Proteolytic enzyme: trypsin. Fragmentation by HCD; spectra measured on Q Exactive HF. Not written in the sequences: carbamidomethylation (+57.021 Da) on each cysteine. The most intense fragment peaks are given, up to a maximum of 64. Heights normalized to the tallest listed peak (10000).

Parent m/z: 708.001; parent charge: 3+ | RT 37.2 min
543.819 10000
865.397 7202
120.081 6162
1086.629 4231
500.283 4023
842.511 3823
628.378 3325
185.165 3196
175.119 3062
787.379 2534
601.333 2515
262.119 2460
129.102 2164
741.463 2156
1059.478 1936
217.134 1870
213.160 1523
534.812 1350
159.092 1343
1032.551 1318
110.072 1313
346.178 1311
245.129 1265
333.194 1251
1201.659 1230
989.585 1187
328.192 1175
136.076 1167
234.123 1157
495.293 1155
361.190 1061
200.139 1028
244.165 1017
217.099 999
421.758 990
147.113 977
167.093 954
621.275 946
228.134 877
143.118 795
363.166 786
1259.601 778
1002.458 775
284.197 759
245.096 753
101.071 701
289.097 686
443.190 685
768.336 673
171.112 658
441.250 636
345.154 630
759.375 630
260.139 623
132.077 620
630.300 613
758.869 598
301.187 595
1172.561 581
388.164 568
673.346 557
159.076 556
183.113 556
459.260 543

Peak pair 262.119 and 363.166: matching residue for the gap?
Spacing 101.047 -> threonine (T), residue mass 101.048.

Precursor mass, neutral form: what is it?
2120.981 Da, where the mass equals 3 times (m/z − 1.00728).

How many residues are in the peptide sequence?
20 residues in total.

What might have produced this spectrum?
{"FNTWGGSLSLGHPFGATGCR": "99%"}

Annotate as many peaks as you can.
175.119: y1
621.275: y6
865.397: y8
1002.458: y9
1059.478: y10
1172.561: y11
1259.601: y12
630.300: y12(2+)
758.869: y15(2+)
787.379: y16(2+)
262.119: b2
363.166: b3
345.154: b3-H2O
234.123: a2
388.164: internal WGGS
110.072: immonium H
120.081: immonium F
159.092: immonium W
759.375: y15(2+) isotope
Further peaks fit a co-eluting peptide: VLDPFTIKPLDR (2+, m/z 707.41): b2 213.160, y4 500.283, y5 628.378, y6 741.463, y7 842.511, y9 1086.629, y10 1201.659